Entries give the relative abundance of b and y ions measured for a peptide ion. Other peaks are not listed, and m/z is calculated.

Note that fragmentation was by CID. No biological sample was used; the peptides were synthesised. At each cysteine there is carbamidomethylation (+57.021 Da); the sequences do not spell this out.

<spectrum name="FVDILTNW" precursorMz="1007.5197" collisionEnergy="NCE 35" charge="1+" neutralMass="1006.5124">
<msms>
<ion mz="319.140" intensity="4" ann="y2"/>
<ion mz="362.171" intensity="11" ann="b3"/>
<ion mz="420.188" intensity="4" ann="y3"/>
<ion mz="475.255" intensity="12" ann="b4"/>
<ion mz="533.272" intensity="34" ann="y4"/>
<ion mz="588.339" intensity="62" ann="b5"/>
<ion mz="646.356" intensity="7" ann="y5"/>
<ion mz="689.387" intensity="55" ann="b6"/>
<ion mz="761.383" intensity="10" ann="y6"/>
<ion mz="803.430" intensity="100" ann="b7"/>
<ion mz="860.451" intensity="1" ann="y7"/>
</msms>
</spectrum>

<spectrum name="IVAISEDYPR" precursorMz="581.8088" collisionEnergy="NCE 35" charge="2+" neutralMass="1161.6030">
<msms>
<ion mz="175.119" intensity="1" ann="y1"/>
<ion mz="213.160" intensity="22" ann="b2"/>
<ion mz="272.172" intensity="10" ann="y2"/>
<ion mz="284.197" intensity="23" ann="b3"/>
<ion mz="340.156" intensity="1" ann="y5++"/>
<ion mz="383.672" intensity="1" ann="y6++"/>
<ion mz="397.281" intensity="14" ann="b4"/>
<ion mz="435.235" intensity="9" ann="y3"/>
<ion mz="440.214" intensity="1" ann="y7++"/>
<ion mz="475.733" intensity="10" ann="y8++"/>
<ion mz="484.313" intensity="4" ann="b5"/>
<ion mz="525.267" intensity="4" ann="y9++"/>
<ion mz="550.262" intensity="9" ann="y4"/>
<ion mz="613.356" intensity="3" ann="b6"/>
<ion mz="679.305" intensity="14" ann="y5"/>
<ion mz="728.383" intensity="7" ann="b7"/>
<ion mz="766.337" intensity="79" ann="y6"/>
<ion mz="879.421" intensity="26" ann="y7"/>
<ion mz="891.446" intensity="8" ann="b8"/>
<ion mz="950.458" intensity="100" ann="y8"/>
<ion mz="988.499" intensity="1" ann="b9"/>
<ion mz="1049.526" intensity="2" ann="y9"/>
</msms>
</spectrum>

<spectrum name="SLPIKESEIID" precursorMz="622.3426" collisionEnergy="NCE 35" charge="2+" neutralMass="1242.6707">
<msms>
<ion mz="201.123" intensity="3" ann="b2"/>
<ion mz="247.129" intensity="7" ann="y2"/>
<ion mz="270.181" intensity="1" ann="b5++"/>
<ion mz="298.176" intensity="1" ann="b3"/>
<ion mz="360.213" intensity="2" ann="y3"/>
<ion mz="378.219" intensity="1" ann="b7++"/>
<ion mz="411.260" intensity="3" ann="b4"/>
<ion mz="417.216" intensity="1" ann="y7++"/>
<ion mz="442.740" intensity="2" ann="b8++"/>
<ion mz="489.255" intensity="14" ann="y4"/>
<ion mz="499.282" intensity="19" ann="b9++"/>
<ion mz="522.285" intensity="100" ann="y9++"/>
<ion mz="539.355" intensity="3" ann="b5"/>
<ion mz="555.824" intensity="61" ann="b10++"/>
<ion mz="576.288" intensity="5" ann="y5"/>
<ion mz="578.827" intensity="12" ann="y10++"/>
<ion mz="668.398" intensity="2" ann="b6"/>
<ion mz="705.330" intensity="2" ann="y6"/>
<ion mz="755.430" intensity="5" ann="b7"/>
<ion mz="833.425" intensity="3" ann="y7"/>
<ion mz="884.472" intensity="8" ann="b8"/>
<ion mz="946.509" intensity="1" ann="y8"/>
<ion mz="997.556" intensity="38" ann="b9"/>
<ion mz="1043.562" intensity="14" ann="y9"/>
<ion mz="1110.641" intensity="1" ann="b10"/>
</msms>
</spectrum>

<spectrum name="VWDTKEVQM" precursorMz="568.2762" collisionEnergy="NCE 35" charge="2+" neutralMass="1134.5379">
<msms>
<ion mz="278.117" intensity="11" ann="y2"/>
<ion mz="286.155" intensity="45" ann="b2"/>
<ion mz="315.666" intensity="1" ann="b5++"/>
<ion mz="368.189" intensity="1" ann="y6++"/>
<ion mz="377.185" intensity="2" ann="y3"/>
<ion mz="380.187" intensity="1" ann="b6++"/>
<ion mz="401.182" intensity="12" ann="b3"/>
<ion mz="429.721" intensity="3" ann="b7++"/>
<ion mz="493.751" intensity="55" ann="b8++"/>
<ion mz="502.230" intensity="7" ann="b4"/>
<ion mz="506.228" intensity="3" ann="y4"/>
<ion mz="518.742" intensity="12" ann="y8++"/>
<ion mz="630.325" intensity="4" ann="b5"/>
<ion mz="634.323" intensity="6" ann="y5"/>
<ion mz="735.371" intensity="16" ann="y6"/>
<ion mz="759.367" intensity="5" ann="b6"/>
<ion mz="850.398" intensity="100" ann="y7"/>
<ion mz="858.436" intensity="35" ann="b7"/>
<ion mz="986.494" intensity="31" ann="b8"/>
<ion mz="1036.477" intensity="4" ann="y8"/>
</msms>
</spectrum>

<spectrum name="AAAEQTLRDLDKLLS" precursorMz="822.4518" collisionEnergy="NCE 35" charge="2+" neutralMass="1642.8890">
<msms>
<ion mz="332.218" intensity="1" ann="y3"/>
<ion mz="343.161" intensity="1" ann="b4"/>
<ion mz="421.230" intensity="1" ann="b8++"/>
<ion mz="460.313" intensity="5" ann="y4"/>
<ion mz="471.220" intensity="3" ann="b5"/>
<ion mz="478.743" intensity="1" ann="b9++"/>
<ion mz="480.280" intensity="1" ann="y8++"/>
<ion mz="535.285" intensity="1" ann="b10++"/>
<ion mz="572.267" intensity="1" ann="b6"/>
<ion mz="575.340" intensity="3" ann="y5"/>
<ion mz="587.346" intensity="1" ann="y10++"/>
<ion mz="592.799" intensity="2" ann="b11++"/>
<ion mz="651.375" intensity="2" ann="y11++"/>
<ion mz="656.846" intensity="10" ann="b12++"/>
<ion mz="685.352" intensity="3" ann="b7"/>
<ion mz="688.424" intensity="4" ann="y6"/>
<ion mz="713.388" intensity="100" ann="b13++"/>
<ion mz="715.896" intensity="1" ann="y12++"/>
<ion mz="751.415" intensity="6" ann="y13++"/>
<ion mz="769.930" intensity="90" ann="b14++"/>
<ion mz="786.933" intensity="1" ann="y14++"/>
<ion mz="803.451" intensity="1" ann="y7"/>
<ion mz="841.453" intensity="10" ann="b8"/>
<ion mz="956.480" intensity="12" ann="b9"/>
<ion mz="959.552" intensity="2" ann="y8"/>
<ion mz="1069.564" intensity="29" ann="b10"/>
<ion mz="1072.636" intensity="1" ann="y9"/>
<ion mz="1173.684" intensity="2" ann="y10"/>
<ion mz="1184.591" intensity="47" ann="b11"/>
<ion mz="1301.742" intensity="1" ann="y11"/>
<ion mz="1312.686" intensity="7" ann="b12"/>
<ion mz="1425.770" intensity="1" ann="b13"/>
<ion mz="1430.785" intensity="1" ann="y12"/>
</msms>
</spectrum>

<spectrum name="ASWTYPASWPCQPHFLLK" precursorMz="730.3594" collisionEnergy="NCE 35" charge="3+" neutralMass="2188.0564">
<msms>
<ion mz="260.197" intensity="1" ann="y2"/>
<ion mz="329.208" intensity="1" ann="y5++"/>
<ion mz="345.156" intensity="1" ann="b3"/>
<ion mz="373.281" intensity="1" ann="y3"/>
<ion mz="377.734" intensity="1" ann="y6++"/>
<ion mz="446.203" intensity="3" ann="b4"/>
<ion mz="520.349" intensity="1" ann="y4"/>
<ion mz="570.305" intensity="7" ann="y9++"/>
<ion mz="609.267" intensity="9" ann="b5"/>
<ion mz="657.408" intensity="1" ann="y5"/>
<ion mz="663.345" intensity="3" ann="y10++"/>
<ion mz="706.861" intensity="3" ann="y11++"/>
<ion mz="742.379" intensity="2" ann="y12++"/>
<ion mz="754.461" intensity="2" ann="y6"/>
<ion mz="777.357" intensity="1" ann="b7"/>
<ion mz="790.906" intensity="100" ann="y13++"/>
<ion mz="835.364" intensity="1" ann="b14++"/>
<ion mz="864.389" intensity="1" ann="b8"/>
<ion mz="872.437" intensity="28" ann="y14++"/>
<ion mz="882.520" intensity="1" ann="y7"/>
<ion mz="908.899" intensity="1" ann="b15++"/>
<ion mz="922.961" intensity="27" ann="y15++"/>
<ion mz="965.441" intensity="1" ann="b16++"/>
<ion mz="1016.001" intensity="6" ann="y16++"/>
<ion mz="1042.550" intensity="1" ann="y8"/>
<ion mz="1050.468" intensity="1" ann="b9"/>
<ion mz="1059.517" intensity="1" ann="y17++"/>
<ion mz="1139.603" intensity="3" ann="y9"/>
<ion mz="1147.521" intensity="1" ann="b10"/>
<ion mz="1307.551" intensity="1" ann="b11"/>
<ion mz="1325.682" intensity="1" ann="y10"/>
<ion mz="1412.714" intensity="1" ann="y11"/>
<ion mz="1435.610" intensity="1" ann="b12"/>
<ion mz="1580.804" intensity="1" ann="y13"/>
</msms>
</spectrum>

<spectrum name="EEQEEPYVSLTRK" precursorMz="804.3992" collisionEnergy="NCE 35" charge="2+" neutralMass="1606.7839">
<msms>
<ion mz="259.092" intensity="2" ann="b2"/>
<ion mz="303.214" intensity="1" ann="y2"/>
<ion mz="352.227" intensity="5" ann="y6++"/>
<ion mz="387.151" intensity="9" ann="b3"/>
<ion mz="404.262" intensity="3" ann="y3"/>
<ion mz="482.285" intensity="3" ann="y8++"/>
<ion mz="516.194" intensity="3" ann="b4"/>
<ion mz="517.346" intensity="6" ann="y4"/>
<ion mz="546.806" intensity="2" ann="y9++"/>
<ion mz="604.378" intensity="33" ann="y5"/>
<ion mz="611.327" intensity="1" ann="y10++"/>
<ion mz="645.236" intensity="8" ann="b5"/>
<ion mz="675.357" intensity="13" ann="y11++"/>
<ion mz="703.446" intensity="8" ann="y6"/>
<ion mz="731.346" intensity="3" ann="b12++"/>
<ion mz="742.289" intensity="1" ann="b6"/>
<ion mz="866.509" intensity="4" ann="y7"/>
<ion mz="905.352" intensity="3" ann="b7"/>
<ion mz="963.562" intensity="100" ann="y8"/>
<ion mz="1004.421" intensity="6" ann="b8"/>
<ion mz="1091.453" intensity="1" ann="b9"/>
<ion mz="1092.605" intensity="18" ann="y9"/>
<ion mz="1204.537" intensity="2" ann="b10"/>
<ion mz="1221.647" intensity="10" ann="y10"/>
<ion mz="1305.584" intensity="1" ann="b11"/>
<ion mz="1349.706" intensity="1" ann="y11"/>
<ion mz="1461.686" intensity="3" ann="b12"/>
</msms>
</spectrum>

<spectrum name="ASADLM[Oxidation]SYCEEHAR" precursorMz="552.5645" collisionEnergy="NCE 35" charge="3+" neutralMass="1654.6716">
<msms>
<ion mz="159.076" intensity="2" ann="b2"/>
<ion mz="175.119" intensity="1" ann="y1"/>
<ion mz="192.111" intensity="1" ann="y3++"/>
<ion mz="230.114" intensity="1" ann="b3"/>
<ion mz="246.156" intensity="1" ann="y2"/>
<ion mz="256.632" intensity="1" ann="y4++"/>
<ion mz="321.154" intensity="1" ann="y5++"/>
<ion mz="345.140" intensity="4" ann="b4"/>
<ion mz="383.215" intensity="2" ann="y3"/>
<ion mz="401.169" intensity="3" ann="y6++"/>
<ion mz="458.225" intensity="5" ann="b5"/>
<ion mz="482.701" intensity="3" ann="y7++"/>
<ion mz="512.258" intensity="2" ann="y4"/>
<ion mz="526.217" intensity="34" ann="y8++"/>
<ion mz="599.734" intensity="48" ann="y9++"/>
<ion mz="605.260" intensity="3" ann="b6"/>
<ion mz="641.300" intensity="2" ann="y5"/>
<ion mz="656.276" intensity="47" ann="y10++"/>
<ion mz="692.292" intensity="1" ann="b7"/>
<ion mz="713.790" intensity="100" ann="y11++"/>
<ion mz="741.287" intensity="1" ann="b13++"/>
<ion mz="801.331" intensity="2" ann="y6"/>
<ion mz="855.355" intensity="1" ann="b8"/>
<ion mz="964.394" intensity="1" ann="y7"/>
<ion mz="1015.386" intensity="1" ann="b9"/>
<ion mz="1051.426" intensity="1" ann="y8"/>
<ion mz="1198.462" intensity="1" ann="y9"/>
<ion mz="1273.471" intensity="1" ann="b11"/>
<ion mz="1410.530" intensity="1" ann="b12"/>
</msms>
</spectrum>

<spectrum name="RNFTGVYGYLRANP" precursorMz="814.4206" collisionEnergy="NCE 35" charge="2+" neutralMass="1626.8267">
<msms>
<ion mz="230.114" intensity="1" ann="y2"/>
<ion mz="271.151" intensity="1" ann="b2"/>
<ion mz="301.151" intensity="1" ann="y3"/>
<ion mz="418.220" intensity="1" ann="b3"/>
<ion mz="448.225" intensity="1" ann="b8++"/>
<ion mz="457.252" intensity="1" ann="y4"/>
<ion mz="477.246" intensity="1" ann="y8++"/>
<ion mz="519.267" intensity="2" ann="b4"/>
<ion mz="529.756" intensity="1" ann="b9++"/>
<ion mz="555.291" intensity="1" ann="y10++"/>
<ion mz="570.336" intensity="2" ann="y5"/>
<ion mz="576.289" intensity="2" ann="b5"/>
<ion mz="586.298" intensity="3" ann="b10++"/>
<ion mz="664.349" intensity="25" ann="b11++"/>
<ion mz="675.357" intensity="9" ann="b6"/>
<ion mz="679.349" intensity="1" ann="y12++"/>
<ion mz="699.867" intensity="10" ann="b12++"/>
<ion mz="733.399" intensity="2" ann="y6"/>
<ion mz="736.370" intensity="1" ann="y13++"/>
<ion mz="756.889" intensity="100" ann="b13++"/>
<ion mz="790.421" intensity="6" ann="y7"/>
<ion mz="838.421" intensity="6" ann="b7"/>
<ion mz="895.442" intensity="6" ann="b8"/>
<ion mz="953.484" intensity="6" ann="y8"/>
<ion mz="1052.552" intensity="2" ann="y9"/>
<ion mz="1058.505" intensity="10" ann="b9"/>
<ion mz="1109.574" intensity="5" ann="y10"/>
<ion mz="1171.589" intensity="8" ann="b10"/>
<ion mz="1210.621" intensity="4" ann="y11"/>
<ion mz="1327.691" intensity="1" ann="b11"/>
<ion mz="1357.690" intensity="7" ann="y12"/>
<ion mz="1398.728" intensity="1" ann="b12"/>
<ion mz="1471.733" intensity="8" ann="y13"/>
<ion mz="1512.771" intensity="1" ann="b13"/>
</msms>
</spectrum>

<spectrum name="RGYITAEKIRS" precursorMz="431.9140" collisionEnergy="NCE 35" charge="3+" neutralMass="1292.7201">
<msms>
<ion mz="188.121" intensity="1" ann="y3++"/>
<ion mz="214.130" intensity="2" ann="b2"/>
<ion mz="252.169" intensity="9" ann="y4++"/>
<ion mz="262.151" intensity="9" ann="y2"/>
<ion mz="296.166" intensity="4" ann="b5++"/>
<ion mz="316.690" intensity="8" ann="y5++"/>
<ion mz="331.685" intensity="1" ann="b6++"/>
<ion mz="352.208" intensity="23" ann="y6++"/>
<ion mz="375.235" intensity="55" ann="y3"/>
<ion mz="377.193" intensity="15" ann="b3"/>
<ion mz="396.206" intensity="6" ann="b7++"/>
<ion mz="402.732" intensity="95" ann="y7++"/>
<ion mz="460.253" intensity="1" ann="b8++"/>
<ion mz="490.277" intensity="37" ann="b4"/>
<ion mz="503.330" intensity="42" ann="y4"/>
<ion mz="516.795" intensity="4" ann="b9++"/>
<ion mz="569.317" intensity="5" ann="y10++"/>
<ion mz="591.325" intensity="24" ann="b5"/>
<ion mz="594.846" intensity="100" ann="b10++"/>
<ion mz="632.373" intensity="38" ann="y5"/>
<ion mz="662.362" intensity="29" ann="b6"/>
<ion mz="703.410" intensity="22" ann="y6"/>
<ion mz="791.405" intensity="21" ann="b7"/>
<ion mz="804.457" intensity="6" ann="y7"/>
<ion mz="917.541" intensity="1" ann="y8"/>
<ion mz="919.500" intensity="1" ann="b8"/>
</msms>
</spectrum>